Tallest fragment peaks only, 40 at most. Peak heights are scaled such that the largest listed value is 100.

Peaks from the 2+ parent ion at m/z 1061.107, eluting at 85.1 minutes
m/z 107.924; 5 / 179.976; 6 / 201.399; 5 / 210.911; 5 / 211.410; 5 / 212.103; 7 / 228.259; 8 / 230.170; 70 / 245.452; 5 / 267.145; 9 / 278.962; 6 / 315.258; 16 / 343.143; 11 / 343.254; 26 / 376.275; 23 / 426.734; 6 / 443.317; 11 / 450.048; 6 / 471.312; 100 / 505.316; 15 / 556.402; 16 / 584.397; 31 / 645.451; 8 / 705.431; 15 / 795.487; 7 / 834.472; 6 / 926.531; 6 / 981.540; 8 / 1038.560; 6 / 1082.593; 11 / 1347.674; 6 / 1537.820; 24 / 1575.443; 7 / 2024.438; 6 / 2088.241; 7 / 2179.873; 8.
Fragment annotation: 212.103: internal PGG | 230.170: intact tag | 315.258: a1 | 343.143: internal PGGM | 343.254: b1 | 376.275: y1 | 443.317: a2 | 471.312: b2 | 505.316: y2 | 556.402: a3 | 584.397: b3 | 705.431: y4 | 795.487: b6 | 834.472: y5 | 926.531: b7 | 981.540: y6 | 1082.593: y7 | 1537.820: y12
Assignment: (tmt)-LQLPGGMITFESLEK(tmt) (secure, 99%)
Modified residues: a TMT 6/10/11-plex tag on the N-terminus and a TMT 6/10/11-plex tag on K15
Bonds covered: 11 of 14
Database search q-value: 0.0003

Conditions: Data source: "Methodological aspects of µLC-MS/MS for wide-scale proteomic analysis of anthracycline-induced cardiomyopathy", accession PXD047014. Sampled organism(s): Oryctolagus cuniculus. Sample conditions: strain: New Zealand White; material: left ventricular myocardium; tmt channels: daunorubicin-treated and saline control, 3 animals each. Proteins were cut into peptides with trypsin. Tandem mass spectra were obtained on Q Exactive by means of HCD fragmentation.